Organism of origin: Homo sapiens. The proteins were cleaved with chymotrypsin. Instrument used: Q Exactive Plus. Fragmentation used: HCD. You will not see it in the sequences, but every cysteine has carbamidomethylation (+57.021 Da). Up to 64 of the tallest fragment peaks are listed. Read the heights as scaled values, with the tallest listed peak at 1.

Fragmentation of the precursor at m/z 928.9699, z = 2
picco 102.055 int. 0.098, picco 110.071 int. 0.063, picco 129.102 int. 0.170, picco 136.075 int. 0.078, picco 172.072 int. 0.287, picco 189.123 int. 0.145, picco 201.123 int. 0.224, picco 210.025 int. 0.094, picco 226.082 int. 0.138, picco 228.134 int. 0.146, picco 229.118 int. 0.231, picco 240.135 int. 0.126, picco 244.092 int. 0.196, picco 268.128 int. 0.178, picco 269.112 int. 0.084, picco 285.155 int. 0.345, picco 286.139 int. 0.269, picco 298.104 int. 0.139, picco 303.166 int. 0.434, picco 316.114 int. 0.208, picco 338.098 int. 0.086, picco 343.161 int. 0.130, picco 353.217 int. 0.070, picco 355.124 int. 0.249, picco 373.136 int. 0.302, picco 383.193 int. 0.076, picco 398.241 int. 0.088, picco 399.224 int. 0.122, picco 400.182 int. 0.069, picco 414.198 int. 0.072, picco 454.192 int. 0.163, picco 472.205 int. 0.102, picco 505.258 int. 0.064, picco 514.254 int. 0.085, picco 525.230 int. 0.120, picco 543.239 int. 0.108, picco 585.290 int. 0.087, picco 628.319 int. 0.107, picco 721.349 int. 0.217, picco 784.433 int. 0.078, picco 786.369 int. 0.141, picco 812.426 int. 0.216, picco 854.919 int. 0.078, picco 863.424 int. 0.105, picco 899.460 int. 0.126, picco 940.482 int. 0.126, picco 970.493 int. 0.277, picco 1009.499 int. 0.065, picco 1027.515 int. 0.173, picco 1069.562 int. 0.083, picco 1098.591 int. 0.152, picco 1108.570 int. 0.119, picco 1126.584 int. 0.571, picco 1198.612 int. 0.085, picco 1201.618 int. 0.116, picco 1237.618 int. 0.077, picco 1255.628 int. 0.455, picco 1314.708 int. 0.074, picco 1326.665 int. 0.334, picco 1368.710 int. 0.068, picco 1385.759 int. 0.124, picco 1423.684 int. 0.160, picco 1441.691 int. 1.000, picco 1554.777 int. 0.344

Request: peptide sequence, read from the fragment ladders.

The precursor at m/z 928.9699 with charge 2+ has a neutral mass of 1855.925 Da.

y fragments, read from the C-terminus, starting with one water and one proton (19.018):
y2 189.123: +170.105 = a gap that may be A + V, or G + L/I (this step gives no order)
y3 303.166: +114.043 = N
y? 1201.618: +898.452 = a gap, left open
y? 1314.708: +113.090 = L/I
Whole peptide (MH+) minus the last y ion: 542.22 = a gap, left open

b fragments, read from the N-terminus, starting with one proton (1.007):
b2 244.092: +243.085 = a gap that may be D + Q, or E + N, or G + W (this step gives no order)
b3 373.136: +129.044 = E
b4 472.205: +99.069 = V
b5 543.239: +71.034 = A
b7 812.426: +269.187 = a gap that may be L/I + R (this step gives no order)
b8 940.482: +128.056 = Q
b9 1027.515: +87.033 = S
b10 1126.584: +99.069 = V
b11 1255.628: +129.044 = E
b12 1326.665: +71.037 = A
b13 1441.691: +115.026 = D
b14 1554.777: +113.086 = L/I
Final b -> MH+ less water: 284.14 = a gap that may be F + H, or Q + R (this step gives no order)

Across the two ladders, b 812.426 to the complement of y 1201.618: 156.10 = R

These singly charged ions give only part of the sequence: [243.085 Da]EVALRQSVEADLN[170.105 Da]. L stands for leucine or isoleucine, which have the same mass.

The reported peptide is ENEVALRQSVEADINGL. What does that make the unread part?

- EN: calculated 243.086, observed 243.085
- GL: calculated 170.106, observed 170.105
The whole peptide comes to 1855.928 Da, against 1855.925 measured.

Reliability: 99%
Explained peaks: a1 at 102.055; internal NG at 172.072; y2 at 189.123; internal EV-CO at 201.123; b2-H2O at 226.082; internal IN at 228.134; internal EV at 229.118; b2 at 244.092; y3-H2O at 285.155; y3-NH3 at 286.139; internal EAD-H2O at 298.104; y3 at 303.166; internal EAD at 316.114; internal NEV at 343.161; b3-H2O at 355.124; b3 at 373.136; y4-H2O at 398.241; y4-NH3 at 399.224; internal DING at 400.182; internal NEVA at 414.198; b4-H2O at 454.192; b4 at 472.205; b9-H2O++ at 505.258; b5-H2O at 525.230; b5 at 543.239; y6-NH3 at 585.290; b11++ at 628.319; b13++ at 721.349; a7 at 784.433; b7 at 812.426; b16++ at 863.424; b8 at 940.482; b9-H2O at 1009.499; b9 at 1027.515; a10 at 1098.591; b10-H2O at 1108.570; b10 at 1126.584; y11 at 1201.618; b11-H2O at 1237.618; b11 at 1255.628; y12 at 1314.708; b12 at 1326.665; y13-NH3 at 1368.710; b13-H2O at 1423.684; b13 at 1441.691; b14 at 1554.777